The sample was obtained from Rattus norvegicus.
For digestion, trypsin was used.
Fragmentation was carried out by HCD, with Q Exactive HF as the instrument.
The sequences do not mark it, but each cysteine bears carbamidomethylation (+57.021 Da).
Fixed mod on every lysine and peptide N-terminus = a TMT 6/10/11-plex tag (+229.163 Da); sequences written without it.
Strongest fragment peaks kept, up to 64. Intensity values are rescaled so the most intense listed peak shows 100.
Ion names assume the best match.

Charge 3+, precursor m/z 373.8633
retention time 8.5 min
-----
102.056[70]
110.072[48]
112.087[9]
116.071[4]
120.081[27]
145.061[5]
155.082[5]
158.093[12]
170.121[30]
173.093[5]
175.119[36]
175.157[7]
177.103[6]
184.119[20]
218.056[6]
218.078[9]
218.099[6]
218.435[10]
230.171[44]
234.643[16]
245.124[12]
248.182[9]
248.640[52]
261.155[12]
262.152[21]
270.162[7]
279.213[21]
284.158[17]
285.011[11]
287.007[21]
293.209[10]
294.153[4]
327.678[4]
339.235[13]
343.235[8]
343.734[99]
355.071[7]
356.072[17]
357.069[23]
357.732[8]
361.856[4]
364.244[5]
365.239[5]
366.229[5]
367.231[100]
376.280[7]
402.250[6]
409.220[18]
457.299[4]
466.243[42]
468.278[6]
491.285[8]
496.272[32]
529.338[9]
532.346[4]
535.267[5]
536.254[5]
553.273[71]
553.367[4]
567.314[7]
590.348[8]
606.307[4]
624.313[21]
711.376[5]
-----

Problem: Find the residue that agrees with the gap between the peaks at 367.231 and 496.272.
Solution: That is a gap of 129.041, so it matches glutamate (E) (residue mass 129.043).

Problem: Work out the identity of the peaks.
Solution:
b1: 367.231
y5: 553.273
imm E: 102.056
b2^2: 248.640
imm H: 110.072
tag ion: 230.171
y4: 466.243
y1: 175.119
b2: 496.272
imm F: 120.081
y6: 624.313
y2: 262.152
b1^2: 184.119
y3: 409.220
b3^2: 284.158
a1: 339.235
y2-NH3: 245.124
y1-NH3: 158.093
imm R-NH3: 112.087
b3: 567.314
a2: 468.278
y5-H2O: 535.267
internal-SG: 145.061
y6-H2O: 606.307
b4^2: 327.678

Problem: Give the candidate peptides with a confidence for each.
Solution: HEASGFSR (0.99)

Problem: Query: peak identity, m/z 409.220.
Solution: What appears at m/z 409.220 is y3, namely the last 3 residues (FSR), charge 1+.

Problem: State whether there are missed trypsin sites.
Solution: None.

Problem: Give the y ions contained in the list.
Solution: y1, y2, y3, y4, y5 and y6.

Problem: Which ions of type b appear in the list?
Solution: b1, b2, b3 and b4.